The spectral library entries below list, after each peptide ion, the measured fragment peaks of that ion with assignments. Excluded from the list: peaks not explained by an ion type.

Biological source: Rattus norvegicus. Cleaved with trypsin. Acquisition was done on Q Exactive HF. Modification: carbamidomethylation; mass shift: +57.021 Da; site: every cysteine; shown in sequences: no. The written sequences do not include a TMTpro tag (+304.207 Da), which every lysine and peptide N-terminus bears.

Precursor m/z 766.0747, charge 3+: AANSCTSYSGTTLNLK
peak 136.076 / 646 <imm. Y>
peak 223.108 / 69 <int(SY-28)>
peak 251.103 / 70 <int(SY)>
peak 305.215 / 145 <cleaved tag>
peak 376.252 / 156 <b1>
peak 447.288 / 158 <b2>
peak 451.320 / 999 <y1>
peak 561.332 / 335 <b3>
peak 564.404 / 529 <y2>
peak 620.369 / 68 <a4>
peak 630.354 / 172 <b4-18>
peak 648.364 / 531 <b4>
peak 661.421 / 138 <y3-17>
peak 678.448 / 927 <y3>
peak 774.505 / 63 <y4-17>
peak 780.399 / 92 <a5>
peak 790.383 / 104 <b5-18>
peak 791.532 / 393 <y4>
peak 808.394 / 371 <b5>
peak 891.431 / 72 <b6-18>
peak 892.579 / 245 <y5>
peak 909.442 / 395 <b6>
peak 968.481 / 67 <a7>
peak 978.464 / 908 <b7-18>
peak 996.475 / 509 <b7>
peak 1050.649 / 141 <y7>
peak 1131.543 / 102 <a8>
peak 1137.681 / 153 <y8>
peak 1141.527 / 231 <b8-18>
peak 1159.538 / 248 <b8>
peak 1228.558 / 77 <b9-18>
peak 1246.571 / 255 <b9>
peak 1303.592 / 100 <b10>
peak 1487.676 / 115 <b12-18>
Certainty: high, 99%

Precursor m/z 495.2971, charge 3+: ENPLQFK
peak 120.081 / 51 <imm. F>
peak 305.214 / 35 <cleaved tag>
peak 434.257 / 106 <b1>
peak 451.320 / 163 <y1>
peak 520.305 / 53 <a2>
peak 530.291 / 10 <b2-18>
peak 531.274 / 10 <b2-17>
peak 548.300 / 999 <b2>
peak 598.388 / 195 <y2>
peak 645.353 / 29 <b3>
peak 708.437 / 52 <y3-18>
peak 709.420 / 88 <y3-17>
peak 726.447 / 122 <y3>
peak 730.442 / 38 <a4>
peak 758.437 / 65 <b4>
Certainty: high, 99%

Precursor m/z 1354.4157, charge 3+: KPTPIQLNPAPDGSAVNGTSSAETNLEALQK
peak 305.215 / 31 <cleaved tag>
peak 428.177 / 26 <int(PDGSA)>
peak 451.320 / 143 <y1>
peak 527.246 / 38 <int(PDGSAV)>
peak 562.352 / 29 <y2-17>
peak 579.379 / 139 <y2>
peak 692.462 / 140 <y3>
peak 709.522 / 31 <a1>
peak 737.518 / 422 <b1>
peak 763.500 / 174 <y4>
peak 892.542 / 129 <y5>
peak 907.623 / 18 <a3>
peak 935.617 / 191 <b3>
peak 1005.627 / 71 <y6>
peak 1117.761 / 82 <a5>
peak 1119.671 / 79 <y7>
peak 1145.754 / 216 <b5>
peak 1220.718 / 108 <y8>
peak 1245.819 / 59 <a6>
peak 1273.813 / 415 <b6>
peak 1349.760 / 72 <y9>
peak 1358.903 / 48 <a7>
peak 1386.897 / 359 <b7>
peak 1420.798 / 57 <y10>
peak 1500.940 / 999 <b8>
peak 1507.826 / 49 <y11>
peak 1594.860 / 65 <y12>
peak 1597.991 / 96 <b9>
peak 1641.035 / 54 <a10>
peak 1652.004 / 87 <b10-17>
peak 1669.030 / 356 <b10>
peak 1695.903 / 19 <y13>
peak 1752.932 / 53 <y14>
peak 1866.975 / 55 <y15>
peak 1881.109 / 28 <b12>
peak 2007.148 / 18 <b14-18>
peak 2025.164 / 26 <b14>
peak 2078.182 / 26 <b15-18>
peak 2096.203 / 25 <b15>
peak 2195.271 / 27 <b16>
peak 2375.195 / 57 <y21-18>
peak 2393.213 / 126 <y21>
peak 2543.292 / 28 <y23-18>
peak 2561.303 / 94 <y23>
Certainty: high, 99%

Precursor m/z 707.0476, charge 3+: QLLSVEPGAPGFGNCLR
peak 120.081 / 90 <imm. F>
peak 155.081 / 227 <int(PG)>
peak 159.113 / 44 <int(SV-28)>
peak 175.119 / 65 <y1>
peak 183.113 / 19 <int(LS-18)>
peak 187.108 / 34 <int(SV)>
peak 201.123 / 23 <int(LS)>
peak 226.119 / 137 <int(PGA)>
peak 229.118 / 20 <int(VE)>
peak 305.214 / 102 <cleaved tag>
peak 433.273 / 204 <b1>
peak 518.363 / 25 <a2>
peak 546.358 / 303 <b2>
peak 619.298 / 101 <y5>
peak 631.446 / 25 <a3>
peak 659.441 / 245 <b3>
peak 728.463 / 428 <b4-18>
peak 746.473 / 366 <b4>
peak 766.366 / 103 <y6>
peak 817.545 / 31 <a5>
peak 823.387 / 249 <y7>
peak 827.531 / 112 <b5-18>
peak 845.542 / 114 <b5>
peak 903.413 / 74 <y8-17>
peak 920.440 / 999 <y8>
peak 946.591 / 30 <a6>
peak 974.585 / 259 <b6>
peak 991.476 / 68 <y9>
peak 1048.499 / 154 <y10>
peak 1128.529 / 30 <y11-17>
peak 1145.552 / 620 <y11>
peak 1256.585 / 22 <y12-18>
peak 1274.594 / 39 <y12>
Certainty: high, 99%

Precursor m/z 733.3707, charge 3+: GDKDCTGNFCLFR
peak 120.081 / 71 <imm. F>
peak 175.119 / 131 <y1>
peak 305.161 / 30 <y2-17>
peak 305.214 / 50 <cleaved tag>
peak 322.187 / 24 <y2>
peak 477.263 / 86 <b2>
peak 595.302 / 27 <y4>
peak 742.370 / 44 <y5>
peak 839.386 / 28 <y6-17>
peak 856.415 / 26 <y6>
peak 913.435 / 84 <y7>
peak 1024.591 / 98 <b4>
peak 1157.485 / 21 <y9-17>
peak 1174.513 / 406 <y9>
peak 1184.622 / 34 <b5>
peak 1285.670 / 32 <b6>
peak 1289.541 / 73 <y10>
peak 1342.693 / 32 <b7>
peak 1456.735 / 124 <b8>
peak 1575.807 / 28 <a9>
peak 1603.801 / 97 <b9>
peak 1721.842 / 152 <y11>
peak 1763.832 / 71 <b10>
peak 1836.866 / 32 <y12>
peak 2198.097 / 999 <prec>
Certainty: high, 99%